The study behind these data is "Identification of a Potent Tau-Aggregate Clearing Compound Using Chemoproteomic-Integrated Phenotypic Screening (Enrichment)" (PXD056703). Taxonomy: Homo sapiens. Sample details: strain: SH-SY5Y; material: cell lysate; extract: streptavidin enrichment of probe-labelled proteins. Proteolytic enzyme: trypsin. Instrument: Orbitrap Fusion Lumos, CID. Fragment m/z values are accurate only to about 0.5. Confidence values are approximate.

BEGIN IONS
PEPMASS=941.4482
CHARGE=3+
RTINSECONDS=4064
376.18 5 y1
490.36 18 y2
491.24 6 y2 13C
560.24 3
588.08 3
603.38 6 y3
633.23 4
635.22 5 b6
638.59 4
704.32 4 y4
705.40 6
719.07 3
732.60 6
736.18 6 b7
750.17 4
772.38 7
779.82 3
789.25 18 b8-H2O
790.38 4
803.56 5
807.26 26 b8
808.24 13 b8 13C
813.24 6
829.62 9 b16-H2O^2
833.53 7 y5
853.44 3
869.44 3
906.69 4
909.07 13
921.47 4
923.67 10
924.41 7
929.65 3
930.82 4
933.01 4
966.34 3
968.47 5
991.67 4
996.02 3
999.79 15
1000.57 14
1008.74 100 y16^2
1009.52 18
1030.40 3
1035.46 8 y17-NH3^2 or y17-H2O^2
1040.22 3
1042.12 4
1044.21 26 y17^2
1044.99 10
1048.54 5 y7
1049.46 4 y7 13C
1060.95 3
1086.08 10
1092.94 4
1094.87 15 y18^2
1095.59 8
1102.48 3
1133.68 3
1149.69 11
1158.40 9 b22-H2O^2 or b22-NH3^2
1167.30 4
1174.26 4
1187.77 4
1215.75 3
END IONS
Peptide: SC[Carbamidomethyl]TQSATAPQQEADAEVNTETLNK[TMT6plex]
Chance of being right: 0.90
Modifications: carbamidomethylation on C2 and a TMT 6/10/11-plex tag on K24
Molecular formula: C111[13C]4H189N32[15N]O47S
Monoisotopic mass: 2821.3239 Da
Share of listed intensity explained: 53%
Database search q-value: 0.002
Species: Homo sapiens
Precursor neutral mass: 2821.323 Da
Order not fixed by the main ion series: S1-A6, P9-V17, N18-T19